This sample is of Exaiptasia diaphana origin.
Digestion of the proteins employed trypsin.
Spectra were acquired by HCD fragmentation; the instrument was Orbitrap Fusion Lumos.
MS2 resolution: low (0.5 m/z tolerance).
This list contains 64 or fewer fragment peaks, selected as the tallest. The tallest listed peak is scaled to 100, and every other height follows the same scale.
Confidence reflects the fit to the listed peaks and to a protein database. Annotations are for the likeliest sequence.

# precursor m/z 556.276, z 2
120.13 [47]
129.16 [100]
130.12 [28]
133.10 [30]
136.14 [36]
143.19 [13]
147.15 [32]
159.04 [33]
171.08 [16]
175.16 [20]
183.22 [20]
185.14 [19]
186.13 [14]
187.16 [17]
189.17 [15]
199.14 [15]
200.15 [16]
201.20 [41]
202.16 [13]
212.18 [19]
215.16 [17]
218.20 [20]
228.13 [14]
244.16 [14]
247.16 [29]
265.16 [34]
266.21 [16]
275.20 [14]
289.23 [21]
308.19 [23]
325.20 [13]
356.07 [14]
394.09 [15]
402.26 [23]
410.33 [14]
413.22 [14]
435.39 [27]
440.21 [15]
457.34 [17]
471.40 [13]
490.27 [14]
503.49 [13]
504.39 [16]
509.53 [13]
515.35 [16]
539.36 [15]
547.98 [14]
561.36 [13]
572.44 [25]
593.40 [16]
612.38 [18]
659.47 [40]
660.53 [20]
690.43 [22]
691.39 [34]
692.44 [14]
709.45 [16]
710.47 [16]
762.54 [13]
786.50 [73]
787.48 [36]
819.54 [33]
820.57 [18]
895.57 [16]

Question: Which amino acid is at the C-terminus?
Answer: Lysine (K).

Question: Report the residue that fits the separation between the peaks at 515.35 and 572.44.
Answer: The difference is 57.09, which corresponds to glycine (G), residue mass 57.02.

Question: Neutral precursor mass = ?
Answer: 1110.537 Da [(m/z − 1.00728) × 2].

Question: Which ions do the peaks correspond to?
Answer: y1 +K (147.15); y2 +A (218.20); y3 +A (289.23); y4 +L (402.26); y5 +I (515.35); y6 +G (572.44); y7 +S (659.47); y8 +C[+57.0215] (819.54); y8^2 (410.33); y1-H2O (129.16); y2-H2O (200.15); y2-NH3 (201.20); b2-H2O (275.20); a2 (265.16); imm Y (136.14); y7 isotope (660.53); y8 isotope (820.57)

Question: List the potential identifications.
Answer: EYC[+57.0215]SGILAAK
Probability: 99%
Next best: nothing close

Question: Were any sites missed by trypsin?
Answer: No site was missed.